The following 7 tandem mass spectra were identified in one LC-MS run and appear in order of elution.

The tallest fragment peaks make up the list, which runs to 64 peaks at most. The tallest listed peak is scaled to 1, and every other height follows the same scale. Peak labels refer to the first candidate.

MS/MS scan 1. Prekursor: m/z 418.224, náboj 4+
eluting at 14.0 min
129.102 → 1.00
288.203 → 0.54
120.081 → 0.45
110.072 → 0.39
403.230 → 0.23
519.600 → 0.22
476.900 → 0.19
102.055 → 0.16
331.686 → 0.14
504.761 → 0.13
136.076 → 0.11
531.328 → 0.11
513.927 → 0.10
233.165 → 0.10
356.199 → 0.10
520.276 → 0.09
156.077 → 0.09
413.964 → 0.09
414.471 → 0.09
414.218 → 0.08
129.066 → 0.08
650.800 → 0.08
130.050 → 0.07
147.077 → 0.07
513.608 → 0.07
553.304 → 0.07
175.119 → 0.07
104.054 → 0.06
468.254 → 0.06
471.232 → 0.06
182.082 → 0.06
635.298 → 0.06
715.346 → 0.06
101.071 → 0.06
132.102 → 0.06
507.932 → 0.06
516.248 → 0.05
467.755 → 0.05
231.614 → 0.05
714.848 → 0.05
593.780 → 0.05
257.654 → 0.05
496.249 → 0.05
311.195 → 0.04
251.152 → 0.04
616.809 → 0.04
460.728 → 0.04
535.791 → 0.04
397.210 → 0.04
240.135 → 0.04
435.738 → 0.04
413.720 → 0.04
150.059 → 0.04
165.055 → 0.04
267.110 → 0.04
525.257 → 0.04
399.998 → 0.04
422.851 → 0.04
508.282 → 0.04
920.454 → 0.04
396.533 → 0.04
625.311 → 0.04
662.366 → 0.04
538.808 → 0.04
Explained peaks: 288.203 y2, 110.072 immonium H, 403.230 y3, 519.600 y12^3+, 476.900 y11^3+, 102.055 immonium E, 331.686 y5^2+, 504.761 b8^2+, 531.328 y4, 413.964 parent-17^4+, 414.471 parent-17^4+ 2nd isotope, 414.218 parent-17^4+ isotope, 650.800 y10^2+, 175.119 y1, 104.054 immonium M, 715.346 y11^2+ isotope, 516.248 y8-18^2+, 714.848 y11^2+, 593.780 y9^2+, 257.654 y4-17^2+, 496.249 b8-17^2+, 311.195 b5^2+, 460.728 y7^2+, 413.720 parent-18^4+, 267.110 internal-HE, 920.454 y7, 662.366 y5
Proposed sequence: LKKNHEEEMKDLR
Reliability: near certain, 99%
Mods: none
Formula: C70H120N22O23S
Species: Homo sapiens
Observed mass: 1668.867 Da
Order not shown by the fragments: none

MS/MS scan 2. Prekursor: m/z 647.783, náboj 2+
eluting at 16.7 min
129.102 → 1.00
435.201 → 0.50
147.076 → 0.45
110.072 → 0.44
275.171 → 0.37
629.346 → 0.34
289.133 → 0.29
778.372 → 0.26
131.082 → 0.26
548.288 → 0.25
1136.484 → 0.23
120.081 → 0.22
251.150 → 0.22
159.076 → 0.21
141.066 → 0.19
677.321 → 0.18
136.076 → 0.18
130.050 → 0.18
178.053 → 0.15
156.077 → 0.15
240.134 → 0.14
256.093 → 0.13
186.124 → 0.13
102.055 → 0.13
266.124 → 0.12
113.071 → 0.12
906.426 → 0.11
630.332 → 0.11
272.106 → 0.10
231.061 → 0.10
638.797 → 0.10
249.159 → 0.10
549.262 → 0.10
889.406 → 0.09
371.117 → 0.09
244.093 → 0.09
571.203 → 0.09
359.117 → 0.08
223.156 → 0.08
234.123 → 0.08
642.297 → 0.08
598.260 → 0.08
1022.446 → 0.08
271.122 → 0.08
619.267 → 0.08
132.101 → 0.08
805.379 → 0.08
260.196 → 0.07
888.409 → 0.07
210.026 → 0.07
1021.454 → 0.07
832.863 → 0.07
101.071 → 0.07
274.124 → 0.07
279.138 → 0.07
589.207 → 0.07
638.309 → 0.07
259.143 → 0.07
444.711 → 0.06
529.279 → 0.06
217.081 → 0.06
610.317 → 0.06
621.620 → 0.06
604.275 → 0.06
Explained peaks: 435.201 y3, 147.076 y1, 275.171 y2, 778.372 y6, 131.082 a2, 548.288 y4, 1136.484 y9, 159.076 b2, 141.066 b2-18, 677.321 y5, 130.050 y1-17, 256.093 b3-18, 102.055 immonium E, 906.426 y7, 889.406 y7-17, 371.117 b4-18, 359.117 internal-DDQ, 619.267 y10^2+, 888.409 y7-18, 1021.454 y8, 101.071 immonium Q, 444.711 y7-18^2+
Proposed sequence: GTDDQTEIC[Carbamidomethyl]KQ
Reliability: near certain, 99%
Mods: carbamidomethylation on C9
Formula: C50H83N15O23S
Species: Homo sapiens
Observed mass: 1293.551 Da
Order not shown by the fragments: none

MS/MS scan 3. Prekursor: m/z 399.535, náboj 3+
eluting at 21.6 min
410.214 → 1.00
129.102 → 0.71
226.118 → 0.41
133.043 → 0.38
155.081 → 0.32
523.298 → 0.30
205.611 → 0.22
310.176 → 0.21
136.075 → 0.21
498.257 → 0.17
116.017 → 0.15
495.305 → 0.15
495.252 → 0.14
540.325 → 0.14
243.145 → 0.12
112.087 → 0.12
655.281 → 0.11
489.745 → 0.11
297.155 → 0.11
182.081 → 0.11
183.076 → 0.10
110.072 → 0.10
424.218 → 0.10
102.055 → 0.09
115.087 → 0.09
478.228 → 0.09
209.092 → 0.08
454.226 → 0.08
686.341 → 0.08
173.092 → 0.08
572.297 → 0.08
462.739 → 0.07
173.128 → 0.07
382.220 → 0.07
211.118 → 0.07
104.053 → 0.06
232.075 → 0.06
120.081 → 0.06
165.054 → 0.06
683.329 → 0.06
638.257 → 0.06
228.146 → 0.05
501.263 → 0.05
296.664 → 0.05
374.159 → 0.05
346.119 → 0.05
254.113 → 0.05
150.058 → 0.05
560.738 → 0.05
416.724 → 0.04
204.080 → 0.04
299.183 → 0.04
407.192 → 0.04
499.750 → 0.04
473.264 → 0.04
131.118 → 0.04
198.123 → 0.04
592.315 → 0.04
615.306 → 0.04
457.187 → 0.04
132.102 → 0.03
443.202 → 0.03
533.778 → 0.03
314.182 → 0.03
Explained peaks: 410.214 b4-18, 133.043 immonium C(cam), 523.298 b5-18, 205.611 b4-18^2+, 310.176 y2, 136.075 immonium Y, 498.257 y8^2+, 495.252 y4, 243.145 internal-NK, 112.087 immonium R-17, 655.281 y5, 489.745 y8-17^2+, 182.081 y1, 183.076 b2-18, 424.218 y3, 102.055 a1, 478.228 y4-17, 454.226 y7-17^2+, 173.092 a2, 462.739 y7^2+, 232.075 internal-C[Carbamidomethyl]A, 683.329 b6-18, 638.257 y5-17, 228.146 internal-AR, 501.263 internal-ARIC[Carbamidomethyl], 346.119 internal-C[Carbamidomethyl]AN, 254.113 b3-18, 204.080 internal-C[Carbamidomethyl]A-28, 299.183 internal-AAR, 407.192 y3-17, 533.778 y9^2+, 314.182 internal-ANK
Proposed sequence: EAARIC[Carbamidomethyl]ANKY selected as M+1
Reliability: near certain, 99%
Mods: carbamidomethylation on C6
Formula: C50H82N16O16S
Observed mass: 1195.583 Da (M+1 peak)
Order not shown by the fragments: R4-I5

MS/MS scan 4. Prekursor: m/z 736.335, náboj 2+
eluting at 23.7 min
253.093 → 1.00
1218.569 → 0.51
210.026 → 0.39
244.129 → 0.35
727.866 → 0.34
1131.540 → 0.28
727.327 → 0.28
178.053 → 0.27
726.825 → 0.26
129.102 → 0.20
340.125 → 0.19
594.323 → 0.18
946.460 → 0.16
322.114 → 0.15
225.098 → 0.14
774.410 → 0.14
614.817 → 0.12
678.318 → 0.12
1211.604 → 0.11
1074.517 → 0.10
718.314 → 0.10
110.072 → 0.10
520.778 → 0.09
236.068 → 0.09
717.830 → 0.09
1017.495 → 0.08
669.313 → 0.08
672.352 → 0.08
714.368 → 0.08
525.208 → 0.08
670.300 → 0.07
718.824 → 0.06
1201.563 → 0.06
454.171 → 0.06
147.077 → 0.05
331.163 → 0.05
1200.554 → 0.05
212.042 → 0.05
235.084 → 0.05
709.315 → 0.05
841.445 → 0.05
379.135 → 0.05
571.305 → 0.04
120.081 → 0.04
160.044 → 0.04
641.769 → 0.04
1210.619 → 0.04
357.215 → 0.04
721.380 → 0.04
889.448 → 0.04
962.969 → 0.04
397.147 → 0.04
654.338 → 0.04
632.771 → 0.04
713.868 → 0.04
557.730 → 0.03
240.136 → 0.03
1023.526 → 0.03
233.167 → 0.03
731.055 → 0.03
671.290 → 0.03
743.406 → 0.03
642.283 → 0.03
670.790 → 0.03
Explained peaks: 253.093 b2, 1218.569 y14, 1131.540 y13, 727.327 parent-17^2+, 726.825 parent-18^2+, 340.125 b3, 946.460 y10, 322.114 b3-18, 225.098 a2, 774.410 y8, 678.318 y15^2+, 1074.517 y12, 110.072 immonium H, 1017.495 y11, 669.313 y15-18^2+, 525.208 b6, 1201.563 y14-18 isotope, 454.171 b5, 1200.554 y14-18, 235.084 b2-18, 379.135 b4-18, 641.769 b14^2+, 357.215 y4, 889.448 y9, 397.147 b4, 632.771 b14-18^2+, 557.730 b12^2+
Proposed sequence: DHSGGAGDSSRSPAGL selected as M+1
Reliability: near certain, 99%
Mods: none
Formula: C57H91N21O25
Species: Homo sapiens
Observed mass: 1470.655 Da (M+1 peak)
Order not shown by the fragments: S9-S12, P13-A14, G15-L16

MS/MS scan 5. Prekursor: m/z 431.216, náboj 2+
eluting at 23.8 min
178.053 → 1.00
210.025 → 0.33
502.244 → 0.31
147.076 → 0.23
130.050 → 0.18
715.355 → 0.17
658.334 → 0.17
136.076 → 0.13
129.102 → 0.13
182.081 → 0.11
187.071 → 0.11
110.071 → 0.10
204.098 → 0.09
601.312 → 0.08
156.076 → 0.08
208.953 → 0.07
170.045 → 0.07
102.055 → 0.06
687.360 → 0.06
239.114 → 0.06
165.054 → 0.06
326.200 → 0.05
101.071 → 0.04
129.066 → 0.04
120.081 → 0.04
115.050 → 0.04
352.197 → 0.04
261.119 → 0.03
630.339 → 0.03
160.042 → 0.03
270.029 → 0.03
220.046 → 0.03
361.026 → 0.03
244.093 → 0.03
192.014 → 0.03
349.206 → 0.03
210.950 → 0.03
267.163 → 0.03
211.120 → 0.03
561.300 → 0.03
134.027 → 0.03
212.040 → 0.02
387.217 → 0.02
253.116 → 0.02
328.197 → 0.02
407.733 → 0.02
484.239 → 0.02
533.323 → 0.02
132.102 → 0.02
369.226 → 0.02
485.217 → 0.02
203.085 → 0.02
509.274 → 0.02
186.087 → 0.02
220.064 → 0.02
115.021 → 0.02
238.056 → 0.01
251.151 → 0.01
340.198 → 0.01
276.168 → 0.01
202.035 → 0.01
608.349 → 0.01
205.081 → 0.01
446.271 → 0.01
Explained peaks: 502.244 b4, 147.076 y1, 130.050 y1-17, 715.355 b7, 658.334 b6, 187.071 y2-17, 204.098 y2, 601.312 b5, 687.360 a7, 101.071 immonium Q, 129.066 y1-18, 261.119 y3, 630.339 a6, 244.093 y3-17, 387.217 b3, 484.239 b4-18, 485.217 b4-17, 186.087 y2-18
Proposed sequence: RMVDVGGQ
Reliability: near certain, 99%
Mods: none
Formula: C34H60N12O12S
Observed mass: 860.417 Da
Order not shown by the fragments: R1-V3

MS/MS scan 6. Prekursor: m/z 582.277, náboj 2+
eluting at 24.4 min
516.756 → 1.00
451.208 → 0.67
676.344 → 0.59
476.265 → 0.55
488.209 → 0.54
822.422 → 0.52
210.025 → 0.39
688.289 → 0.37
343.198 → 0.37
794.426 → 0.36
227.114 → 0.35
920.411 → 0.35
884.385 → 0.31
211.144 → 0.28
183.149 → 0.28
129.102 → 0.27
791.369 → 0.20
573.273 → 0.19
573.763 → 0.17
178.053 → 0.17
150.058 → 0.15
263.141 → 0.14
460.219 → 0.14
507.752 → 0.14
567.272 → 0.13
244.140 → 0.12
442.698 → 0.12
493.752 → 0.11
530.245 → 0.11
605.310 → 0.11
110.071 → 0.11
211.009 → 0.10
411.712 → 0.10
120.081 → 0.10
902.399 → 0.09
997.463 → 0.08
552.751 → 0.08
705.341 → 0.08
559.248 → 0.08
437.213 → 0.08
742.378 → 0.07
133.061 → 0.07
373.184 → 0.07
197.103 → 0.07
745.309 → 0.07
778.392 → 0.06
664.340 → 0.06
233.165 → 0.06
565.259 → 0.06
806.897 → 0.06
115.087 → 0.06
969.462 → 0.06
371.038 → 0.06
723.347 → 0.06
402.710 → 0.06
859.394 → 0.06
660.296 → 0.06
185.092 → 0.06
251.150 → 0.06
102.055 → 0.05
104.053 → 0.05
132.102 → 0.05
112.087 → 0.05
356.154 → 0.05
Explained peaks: 451.208 b8^2+, 676.344 y6, 476.265 y4, 488.209 b4, 688.289 b6, 227.114 b2-17, 920.411 y8, 884.385 b8-17, 791.369 y7, 573.273 parent-18^2+, 573.763 parent-17^2+, 150.058 y1, 263.141 y2, 507.752 b9^2+, 244.140 b2, 442.698 b8-17^2+, 530.245 y9-17^2+, 605.310 y5, 902.399 y8-18, 997.463 b9-17, 559.248 b5, 373.184 b3, 745.309 b7, 660.296 a6, 102.055 immonium E, 104.053 immonium M, 112.087 immonium R-17, 356.154 b3-17
Proposed sequence: SREDAEGRLM
Reliability: near certain, 99%
Mods: none
Formula: C45H78N16O18S
Species: Homo sapiens
Observed mass: 1162.539 Da
Order not shown by the fragments: S1-R2

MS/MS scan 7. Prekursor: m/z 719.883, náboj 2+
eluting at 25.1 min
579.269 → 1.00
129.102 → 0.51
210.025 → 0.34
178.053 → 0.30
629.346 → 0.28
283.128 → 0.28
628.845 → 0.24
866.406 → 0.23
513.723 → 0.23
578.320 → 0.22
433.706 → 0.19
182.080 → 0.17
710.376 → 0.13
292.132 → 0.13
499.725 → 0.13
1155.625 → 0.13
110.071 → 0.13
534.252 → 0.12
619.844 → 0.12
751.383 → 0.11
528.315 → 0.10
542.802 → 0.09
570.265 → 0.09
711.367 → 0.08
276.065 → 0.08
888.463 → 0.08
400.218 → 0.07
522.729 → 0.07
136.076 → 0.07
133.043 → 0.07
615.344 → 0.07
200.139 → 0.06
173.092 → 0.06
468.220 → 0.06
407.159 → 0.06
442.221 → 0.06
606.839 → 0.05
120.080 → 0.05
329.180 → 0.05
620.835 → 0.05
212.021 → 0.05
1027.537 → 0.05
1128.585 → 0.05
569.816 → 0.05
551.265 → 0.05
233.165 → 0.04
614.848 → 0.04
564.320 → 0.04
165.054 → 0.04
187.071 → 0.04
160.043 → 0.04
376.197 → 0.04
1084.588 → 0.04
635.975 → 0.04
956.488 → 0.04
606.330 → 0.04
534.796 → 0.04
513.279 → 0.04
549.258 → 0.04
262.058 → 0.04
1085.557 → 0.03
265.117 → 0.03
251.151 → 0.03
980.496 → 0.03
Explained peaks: 629.346 b12^2+ isotope, 283.128 y2, 628.845 b12^2+, 578.320 b11^2+, 182.080 y1, 710.376 parent-18^2+, 1155.625 b11, 619.844 b12-18^2+, 528.315 b5, 542.802 b10^2+, 400.218 b4, 136.076 immonium Y, 200.139 b2, 329.180 b3, 1084.588 b10, 265.117 y2-18
Proposed sequence: KAEAKKLEDAATY selected as M+1
Reliability: near certain, 99%
Mods: none
Formula: C63H104N16O22
Species: Homo sapiens
Observed mass: 1437.751 Da (M+1 peak)
Order not shown by the fragments: K1-A2, K6-A10

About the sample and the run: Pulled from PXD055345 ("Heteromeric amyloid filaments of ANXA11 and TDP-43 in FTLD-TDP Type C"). Source organism: Homo sapiens. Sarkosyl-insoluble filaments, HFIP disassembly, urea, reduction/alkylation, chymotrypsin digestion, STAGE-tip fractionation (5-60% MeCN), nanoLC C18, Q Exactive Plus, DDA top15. Peptides were generated by digestion with chymotrypsin. Setup: Q Exactive Plus, HCD.